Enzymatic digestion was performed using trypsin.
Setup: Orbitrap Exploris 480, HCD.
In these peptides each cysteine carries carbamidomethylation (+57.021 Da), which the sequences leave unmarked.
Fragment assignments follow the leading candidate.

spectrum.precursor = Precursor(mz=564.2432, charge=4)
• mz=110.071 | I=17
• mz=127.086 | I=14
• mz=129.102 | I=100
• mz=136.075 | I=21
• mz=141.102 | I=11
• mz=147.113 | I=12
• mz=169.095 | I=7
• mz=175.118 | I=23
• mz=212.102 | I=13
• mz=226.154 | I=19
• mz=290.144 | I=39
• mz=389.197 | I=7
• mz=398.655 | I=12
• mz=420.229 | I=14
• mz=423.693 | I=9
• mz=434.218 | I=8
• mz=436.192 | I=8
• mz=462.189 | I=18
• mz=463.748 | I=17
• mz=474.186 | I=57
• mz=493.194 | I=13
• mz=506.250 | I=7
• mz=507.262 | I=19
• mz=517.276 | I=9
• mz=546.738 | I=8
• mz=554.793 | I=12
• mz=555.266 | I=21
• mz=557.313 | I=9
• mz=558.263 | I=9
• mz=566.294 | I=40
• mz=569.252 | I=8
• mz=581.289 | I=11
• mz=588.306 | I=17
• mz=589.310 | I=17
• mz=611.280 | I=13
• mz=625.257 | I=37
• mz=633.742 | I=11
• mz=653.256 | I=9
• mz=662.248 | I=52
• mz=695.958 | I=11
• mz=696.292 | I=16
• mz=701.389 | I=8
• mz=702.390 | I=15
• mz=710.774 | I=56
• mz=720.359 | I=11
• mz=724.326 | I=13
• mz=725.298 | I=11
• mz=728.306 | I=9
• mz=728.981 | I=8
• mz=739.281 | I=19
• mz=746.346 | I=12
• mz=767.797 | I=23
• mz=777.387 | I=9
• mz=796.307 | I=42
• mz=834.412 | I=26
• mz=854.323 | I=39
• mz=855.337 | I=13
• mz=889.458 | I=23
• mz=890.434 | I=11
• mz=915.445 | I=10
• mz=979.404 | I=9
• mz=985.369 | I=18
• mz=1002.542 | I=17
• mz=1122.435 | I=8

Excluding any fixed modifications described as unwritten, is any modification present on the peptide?
Yes. What should be reported: deamidation on N19.

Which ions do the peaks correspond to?
175.12 y1, 290.14 y2, 462.19 y4, 625.26 y5, 854.32 y8, 985.37 y9, 493.19 y9++, 1122.44 y10, 633.74 y12++, 662.25 y13++, 710.77 y14++, 474.19 y14+++, 739.28 y15++, 767.80 y16++, 796.31 y17++, 979.40 y21++, 653.26 y21+++, 695.96 y22+++, 728.31 y23+++, 169.10 b2, 566.29 b6, 720.36 b8, 777.39 b9, 389.20 b9++, 834.41 b10, 558.26 b14-NH3++, 141.10 a2, 212.10 GPG internal, 226.15 PK internal, 436.19 PGGSH internal, 110.07 immonium H, 136.08 immonium Y, 696.29 y22+++ isotope

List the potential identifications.
APKPDGPGGGPGGSHMGGN[Deamidated]YGDDR
Posterior probability: 98%
Alternative assignments: none